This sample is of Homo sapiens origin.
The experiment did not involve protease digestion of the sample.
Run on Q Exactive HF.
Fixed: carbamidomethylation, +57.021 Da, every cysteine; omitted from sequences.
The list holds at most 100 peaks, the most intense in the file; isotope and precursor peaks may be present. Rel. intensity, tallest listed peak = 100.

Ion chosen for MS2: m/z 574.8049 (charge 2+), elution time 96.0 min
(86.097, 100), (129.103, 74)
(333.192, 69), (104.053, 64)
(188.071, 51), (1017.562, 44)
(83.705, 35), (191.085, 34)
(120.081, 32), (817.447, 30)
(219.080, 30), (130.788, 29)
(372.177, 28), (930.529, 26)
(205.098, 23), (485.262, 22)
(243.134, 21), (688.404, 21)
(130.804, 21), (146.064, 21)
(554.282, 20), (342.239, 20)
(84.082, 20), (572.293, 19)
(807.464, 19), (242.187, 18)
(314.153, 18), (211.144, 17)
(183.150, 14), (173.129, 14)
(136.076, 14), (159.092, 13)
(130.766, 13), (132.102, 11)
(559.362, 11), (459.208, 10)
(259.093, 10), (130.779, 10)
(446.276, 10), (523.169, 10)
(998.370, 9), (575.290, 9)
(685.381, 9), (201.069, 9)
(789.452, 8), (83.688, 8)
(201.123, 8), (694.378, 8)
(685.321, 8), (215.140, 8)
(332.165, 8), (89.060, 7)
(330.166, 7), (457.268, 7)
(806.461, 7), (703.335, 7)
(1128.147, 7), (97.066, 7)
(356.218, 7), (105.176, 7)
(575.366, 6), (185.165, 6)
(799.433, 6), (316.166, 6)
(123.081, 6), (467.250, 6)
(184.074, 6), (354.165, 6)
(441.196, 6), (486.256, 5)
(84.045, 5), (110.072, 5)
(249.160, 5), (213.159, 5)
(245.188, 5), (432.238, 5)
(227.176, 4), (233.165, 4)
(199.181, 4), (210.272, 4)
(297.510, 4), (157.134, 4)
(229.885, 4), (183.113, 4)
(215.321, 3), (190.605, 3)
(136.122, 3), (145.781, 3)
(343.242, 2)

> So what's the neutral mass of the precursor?
1147.595 Da, the result of (m/z minus 1.00728) times 2.

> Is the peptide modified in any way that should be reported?
No reportable modification.

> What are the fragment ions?
205.098: y1 +W
333.192: y2 +K
446.276: y3 +I
559.362: y4 +L
688.404: y5 +E
817.447: y6 +E
930.529: y7 +L
1017.562: y8 +S
219.080: b2 +MS
332.165: b3 +L
703.335: b6 +EEL
316.166: y2-NH3
799.433: y6-H2O
201.069: b2-H2O
314.153: b3-H2O
685.321: b6-H2O
191.085: a2
330.166: int SLE
354.165: int LEE-H2O
356.218: int ELI
372.177: int LEE
459.208: int SLEE
485.262: int LEEL
84.045: immonium E-H2O
84.082: immonium K-NH3
86.097: immonium L/I
104.053: immonium M
159.092: immonium W

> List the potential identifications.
{"MSLEELIKW": "confident, 99%"}

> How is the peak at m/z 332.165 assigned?
At m/z 332.165: b3, corresponding to the first 3 residues (MSL), charge 1+.